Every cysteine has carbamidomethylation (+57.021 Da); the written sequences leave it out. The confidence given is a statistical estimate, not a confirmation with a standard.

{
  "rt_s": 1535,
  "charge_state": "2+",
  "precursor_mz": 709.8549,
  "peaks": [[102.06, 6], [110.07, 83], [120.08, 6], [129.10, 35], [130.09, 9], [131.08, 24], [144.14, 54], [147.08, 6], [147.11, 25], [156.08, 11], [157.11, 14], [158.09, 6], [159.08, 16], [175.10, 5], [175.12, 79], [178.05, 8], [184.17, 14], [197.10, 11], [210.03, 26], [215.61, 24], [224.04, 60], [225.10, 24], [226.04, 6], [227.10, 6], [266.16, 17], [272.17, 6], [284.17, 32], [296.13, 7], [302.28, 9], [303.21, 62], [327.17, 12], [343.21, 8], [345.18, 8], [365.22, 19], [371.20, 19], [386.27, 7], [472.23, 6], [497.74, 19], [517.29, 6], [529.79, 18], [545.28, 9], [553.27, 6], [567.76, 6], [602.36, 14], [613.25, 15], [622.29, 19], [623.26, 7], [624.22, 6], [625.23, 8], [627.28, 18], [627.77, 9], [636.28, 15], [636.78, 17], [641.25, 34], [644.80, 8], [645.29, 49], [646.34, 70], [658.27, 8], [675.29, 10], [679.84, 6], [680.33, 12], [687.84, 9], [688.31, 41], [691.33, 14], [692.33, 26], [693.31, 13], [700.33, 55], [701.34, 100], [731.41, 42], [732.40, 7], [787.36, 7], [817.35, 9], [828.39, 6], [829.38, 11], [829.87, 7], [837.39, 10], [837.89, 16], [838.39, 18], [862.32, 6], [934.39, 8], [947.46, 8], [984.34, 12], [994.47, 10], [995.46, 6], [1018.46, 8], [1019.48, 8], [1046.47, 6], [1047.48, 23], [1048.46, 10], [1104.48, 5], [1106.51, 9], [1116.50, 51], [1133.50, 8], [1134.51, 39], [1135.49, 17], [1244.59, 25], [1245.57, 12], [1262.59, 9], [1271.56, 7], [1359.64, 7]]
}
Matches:
  RWETDEGIEKR	very strong
Modified residues: none
Calculated mass: 1417.6950 Da
Precursor mass error: +0.2 ppm
Cleavages seen: 6 of 10
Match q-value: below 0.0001
Taxon: Ectocarpus siliculosus
Order taken from the database: W2-E3, T4-D5, G7-E9
Identified fragments: 102.06 (immonium E), 157.11 (y1-H2O), 158.09 (y1-NH3), 175.12 (y1), 303.21 (y2), 472.23 (b3), 602.36 (y5), 688.31 (b5), 701.34 (parent-NH3²⁺), 731.41 (y6), 817.35 (b6), 1116.50 (b9), 1244.59 (b10), 1245.57 (y10-NH3), 1262.59 (y10)

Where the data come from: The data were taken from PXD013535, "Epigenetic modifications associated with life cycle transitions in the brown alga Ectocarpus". This one is from Ectocarpus siliculosus. Conditions of this sample: strain: Ec32; material: histones from isolated nuclei; extract: acid-extracted histones, SDS-PAGE gel band, protease digest. Digestion of the proteins employed trypsin. The spectra come from Q Exactive HF-X, and fragmentation was by HCD.